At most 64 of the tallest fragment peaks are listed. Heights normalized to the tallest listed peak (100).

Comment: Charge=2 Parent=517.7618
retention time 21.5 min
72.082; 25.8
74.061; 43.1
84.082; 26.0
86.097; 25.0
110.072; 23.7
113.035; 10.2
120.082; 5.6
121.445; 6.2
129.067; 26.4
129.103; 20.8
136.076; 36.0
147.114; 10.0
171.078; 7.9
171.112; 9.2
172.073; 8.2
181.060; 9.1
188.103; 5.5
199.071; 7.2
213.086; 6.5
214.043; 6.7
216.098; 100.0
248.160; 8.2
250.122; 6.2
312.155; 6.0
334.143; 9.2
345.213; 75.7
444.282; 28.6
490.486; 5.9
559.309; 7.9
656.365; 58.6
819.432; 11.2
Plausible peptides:
1) TNYPDVPTK | 0.99
Modified residues: none
Calculated mass: 1033.5080 Da
Precursor mass error: +1.0 ppm
Precursor neutral mass: 1033.509 Da
Order taken from the database: T1-N2
Assignments: 72.08: V immonium, 74.06: a1, 84.08: K-NH3 immonium, 129.10: y1-H2O, 136.08: Y immonium, 147.11: y1, 188.10: a2, 199.07: b2-NH3, 213.09: int(PD), 216.10: b2, 248.16: y2, 312.16: int(PDV), 345.21: y3, 444.28: y4, 559.31: y5, 656.37: y6, 819.43: y7

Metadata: Sample: Microbacterium sp. Experimental condition: strain: HG3. Digested with trypsin. Instrument used: Q Exactive HF.